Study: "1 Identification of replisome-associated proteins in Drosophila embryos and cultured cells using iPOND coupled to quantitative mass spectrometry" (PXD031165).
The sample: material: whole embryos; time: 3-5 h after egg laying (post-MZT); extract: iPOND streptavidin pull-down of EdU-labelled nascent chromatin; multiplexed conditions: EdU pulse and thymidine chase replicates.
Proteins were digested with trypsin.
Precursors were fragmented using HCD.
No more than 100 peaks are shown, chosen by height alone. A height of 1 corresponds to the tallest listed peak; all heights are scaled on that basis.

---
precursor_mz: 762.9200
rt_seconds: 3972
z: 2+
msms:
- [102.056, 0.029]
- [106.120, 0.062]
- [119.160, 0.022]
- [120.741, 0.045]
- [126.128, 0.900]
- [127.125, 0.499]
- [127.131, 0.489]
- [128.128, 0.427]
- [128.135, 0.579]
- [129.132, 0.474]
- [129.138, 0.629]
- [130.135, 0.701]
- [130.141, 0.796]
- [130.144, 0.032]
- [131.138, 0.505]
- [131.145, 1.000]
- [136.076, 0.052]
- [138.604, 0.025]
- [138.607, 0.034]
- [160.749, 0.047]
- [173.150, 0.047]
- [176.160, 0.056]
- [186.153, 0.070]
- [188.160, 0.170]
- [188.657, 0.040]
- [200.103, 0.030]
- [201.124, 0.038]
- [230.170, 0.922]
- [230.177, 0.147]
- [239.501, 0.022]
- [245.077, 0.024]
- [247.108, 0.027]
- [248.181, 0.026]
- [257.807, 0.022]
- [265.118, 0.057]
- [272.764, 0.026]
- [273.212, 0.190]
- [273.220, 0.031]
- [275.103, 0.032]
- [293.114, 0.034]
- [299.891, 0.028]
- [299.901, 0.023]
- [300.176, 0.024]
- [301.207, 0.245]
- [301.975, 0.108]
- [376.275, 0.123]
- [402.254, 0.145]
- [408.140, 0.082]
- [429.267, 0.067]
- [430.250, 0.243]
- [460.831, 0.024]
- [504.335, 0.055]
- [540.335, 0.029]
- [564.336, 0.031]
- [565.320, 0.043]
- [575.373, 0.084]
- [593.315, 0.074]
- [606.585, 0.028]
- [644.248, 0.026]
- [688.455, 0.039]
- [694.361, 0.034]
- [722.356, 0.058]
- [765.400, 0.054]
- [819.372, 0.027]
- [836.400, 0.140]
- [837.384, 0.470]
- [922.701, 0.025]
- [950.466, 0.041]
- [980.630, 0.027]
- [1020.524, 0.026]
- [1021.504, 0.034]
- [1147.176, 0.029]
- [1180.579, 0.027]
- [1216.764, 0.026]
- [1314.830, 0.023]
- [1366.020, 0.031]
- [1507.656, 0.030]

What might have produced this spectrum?
[TMT6plex]-AQ[Deamidated]YEDIAQK[TMT6plex]
Est. probability: 99%

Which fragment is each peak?
131.145 (reporter) | 230.170 (cleaved tag) | 126.128 (reporter) | 130.141 (reporter) | 130.135 (reporter) | 129.138 (reporter) | 128.135 (reporter) | 131.138 (reporter) | 127.125 (reporter) | 127.131 (reporter) | 129.132 (reporter) | 837.384 (b5) | 128.128 (reporter) | 301.207 (b1) | 430.250 (b2) | 273.212 (a1) | 402.254 (a2) | 376.275 (y1) | 575.373 (y3) | 408.140 (int. YED) | 593.315 (b3) | 722.356 (b4) | 504.335 (y2) | 136.076 (imm. Y) | 565.320 (a3) | 950.466 (b6) | 688.455 (y4) | 694.361 (a4) | 1021.504 (b7) | 130.144 (reporter) | 102.056 (imm. E) | 819.372 (b5-H2O)

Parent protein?
Keratin, type II cytoskeletal 1 (KRT1, P04264, Homo sapiens), residues 356 to 364.